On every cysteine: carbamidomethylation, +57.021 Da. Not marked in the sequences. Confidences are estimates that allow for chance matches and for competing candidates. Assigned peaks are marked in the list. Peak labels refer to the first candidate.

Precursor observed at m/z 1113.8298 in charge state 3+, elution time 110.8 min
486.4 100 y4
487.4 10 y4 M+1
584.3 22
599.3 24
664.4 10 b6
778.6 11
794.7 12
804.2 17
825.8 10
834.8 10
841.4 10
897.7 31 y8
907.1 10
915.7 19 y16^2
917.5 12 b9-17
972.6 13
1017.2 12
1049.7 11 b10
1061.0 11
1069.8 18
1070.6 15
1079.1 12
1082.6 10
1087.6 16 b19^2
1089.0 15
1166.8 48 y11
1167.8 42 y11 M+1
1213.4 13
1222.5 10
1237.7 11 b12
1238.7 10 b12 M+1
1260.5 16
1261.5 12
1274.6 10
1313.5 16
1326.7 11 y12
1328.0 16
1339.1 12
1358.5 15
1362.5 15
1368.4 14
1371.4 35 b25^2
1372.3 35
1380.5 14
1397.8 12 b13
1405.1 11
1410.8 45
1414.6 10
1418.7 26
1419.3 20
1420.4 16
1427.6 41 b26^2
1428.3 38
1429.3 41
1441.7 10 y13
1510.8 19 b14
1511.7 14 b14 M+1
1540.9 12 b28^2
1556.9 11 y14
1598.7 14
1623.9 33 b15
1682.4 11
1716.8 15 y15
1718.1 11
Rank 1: DKSFEGGVNDSTCLLCDDCPGDINALPELK - 99%
Chemical formula: C138H219N37O53S3
Theoretical neutral mass: 3338.4741 Da
Precursor mass error: -2.0 ppm
Share of listed intensity explained: 44%
From protein: Zinc finger E-box-binding homeobox 1 (ZEB1, P37275)
Species: Homo sapiens
Measured neutral mass: 3338.468 Da
Order taken from the database: D1-G6, G7-D10, S11-T12, P20-D22, I23-A25, P27-E28, L29-K30

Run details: The sample derives from Homo sapiens. The study identifies proteins that co-immunoprecipitate with the PI3K alpha complex in a breast carcinoma cell line. Lysates were immunoprecipitated with p110alpha plus p85alpha antibodies or control IgG, separated by SDS-PAGE, and a band above 170 kDa present only in the PI3K alpha immunoprecipitate was analysed. Experimental condition: strain: CAL-51; material: cell lysate immunoprecipitate; health: breast carcinoma; treatment: control IgG; extract: SDS-PAGE gel band above 170 kDa. Digestion of the proteins employed trypsin. Measured on LTQ Orbitrap Elite. Fragment tolerance: 0.5 m/z.